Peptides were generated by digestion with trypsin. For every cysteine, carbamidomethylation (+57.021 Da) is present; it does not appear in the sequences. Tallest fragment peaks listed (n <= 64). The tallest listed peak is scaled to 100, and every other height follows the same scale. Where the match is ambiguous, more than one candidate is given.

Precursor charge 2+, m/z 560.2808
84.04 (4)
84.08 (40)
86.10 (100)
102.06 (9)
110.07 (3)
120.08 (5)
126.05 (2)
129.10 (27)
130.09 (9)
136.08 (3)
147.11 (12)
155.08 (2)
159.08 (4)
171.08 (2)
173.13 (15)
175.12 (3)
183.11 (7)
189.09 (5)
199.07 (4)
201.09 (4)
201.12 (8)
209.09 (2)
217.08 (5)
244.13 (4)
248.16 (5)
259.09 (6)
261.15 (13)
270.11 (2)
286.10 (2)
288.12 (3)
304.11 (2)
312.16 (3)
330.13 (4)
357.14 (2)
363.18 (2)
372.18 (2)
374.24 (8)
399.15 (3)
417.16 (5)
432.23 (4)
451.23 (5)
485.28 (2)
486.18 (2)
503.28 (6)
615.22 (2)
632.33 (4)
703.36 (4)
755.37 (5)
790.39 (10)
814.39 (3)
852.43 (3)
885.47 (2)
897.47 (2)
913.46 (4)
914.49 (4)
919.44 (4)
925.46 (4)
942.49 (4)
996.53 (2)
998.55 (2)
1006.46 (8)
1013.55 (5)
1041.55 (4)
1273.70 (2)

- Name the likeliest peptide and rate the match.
  1. ISESAEELNK (firm, 99%)

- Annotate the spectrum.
  imm(E-H2O) = 84.04, imm(K-NH3) = 84.08, imm(L/I) = 86.10, imm(E) = 102.06, y1-H2O = 129.10, y1-NH3 = 130.09, y1 = 147.11, int(SA) = 159.08, a2 = 173.13, b2-H2O = 183.11, int(SE-CO) = 189.09, int(SE-H2O) = 199.07, int(AE) = 201.09, b2 = 201.12, int(SE) = 217.08, y2-NH3 = 244.13, int(EE) = 259.09, y2 = 261.15, int(ESA-H2O) = 270.11, int(SES-H2O) = 286.10, int(ESA) = 288.12, int(SES) = 304.11, b3-H2O = 312.16, int(AEE) = 330.13, int(EEL) = 372.18, y3 = 374.24, int(ESAE) = 417.16, y4-H2O = 485.28, y4 = 503.28, y5 = 632.33, y6 = 703.36, y7 = 790.39, y8 = 919.44, y9 = 1006.46

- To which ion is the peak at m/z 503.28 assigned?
  The ion observed at m/z 503.28 is y4. It represents the last 4 residues (ELNK), charge 1+.

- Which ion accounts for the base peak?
  The ion imm(L/I) gives the peak at m/z 86.10; it corresponds to the immonium ion of leucine or isoleucine.

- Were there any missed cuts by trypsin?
  None.